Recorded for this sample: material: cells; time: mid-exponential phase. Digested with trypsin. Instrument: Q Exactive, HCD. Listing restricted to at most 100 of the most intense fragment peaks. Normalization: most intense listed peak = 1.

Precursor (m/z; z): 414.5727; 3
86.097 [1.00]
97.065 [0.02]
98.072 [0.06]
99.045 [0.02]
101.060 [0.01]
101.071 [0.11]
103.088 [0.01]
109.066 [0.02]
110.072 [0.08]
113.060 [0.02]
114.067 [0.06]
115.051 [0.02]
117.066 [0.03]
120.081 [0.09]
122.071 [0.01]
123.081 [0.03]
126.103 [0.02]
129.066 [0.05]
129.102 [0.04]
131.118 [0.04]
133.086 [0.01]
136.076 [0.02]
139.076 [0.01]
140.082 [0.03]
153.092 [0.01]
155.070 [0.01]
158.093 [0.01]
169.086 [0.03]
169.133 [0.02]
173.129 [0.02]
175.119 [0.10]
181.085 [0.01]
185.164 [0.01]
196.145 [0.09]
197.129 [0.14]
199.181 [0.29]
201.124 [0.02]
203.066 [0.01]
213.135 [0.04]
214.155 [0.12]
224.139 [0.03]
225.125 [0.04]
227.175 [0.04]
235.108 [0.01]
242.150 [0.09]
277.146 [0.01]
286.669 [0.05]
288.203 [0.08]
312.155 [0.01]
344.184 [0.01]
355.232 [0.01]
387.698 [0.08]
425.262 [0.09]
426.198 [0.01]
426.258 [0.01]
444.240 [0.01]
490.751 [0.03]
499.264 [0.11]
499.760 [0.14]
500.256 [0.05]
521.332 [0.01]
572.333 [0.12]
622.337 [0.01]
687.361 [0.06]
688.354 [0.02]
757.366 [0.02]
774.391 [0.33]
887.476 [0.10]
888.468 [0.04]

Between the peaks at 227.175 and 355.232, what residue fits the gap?
That is a gap of 128.057, so it matches glutamine (Q) (residue mass 128.059).

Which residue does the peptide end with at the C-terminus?
R (arginine).

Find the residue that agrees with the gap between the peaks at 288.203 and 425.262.
The step is 137.059; histidine (H) has residue mass 137.059 and matches it.

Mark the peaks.
y1 +R 175.12, y2 +L 288.20, y3 +H 425.26, y3++ 213.14, y4 +F 572.33, y4++ 286.67, y5 +D 687.36, y5++ 344.18, y6 +S 774.39, y6++ 387.70, y7 +I 887.48, y7++ 444.24, b2 +II 227.18, b3 +Q 355.23, y1-NH3 158.09, y6-NH3 757.37, y8-H2O++ 499.26, y8-NH3++ 499.76, a2 199.18, int. IS-CO 173.13, int. IS 201.12, int. SD 203.07, int. IQ-CO 214.16, int. IQ 242.15, imm L/I 86.10, imm Q 101.07, imm H 110.07, imm F 120.08

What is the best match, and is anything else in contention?
IIQISDFHLR - almost certain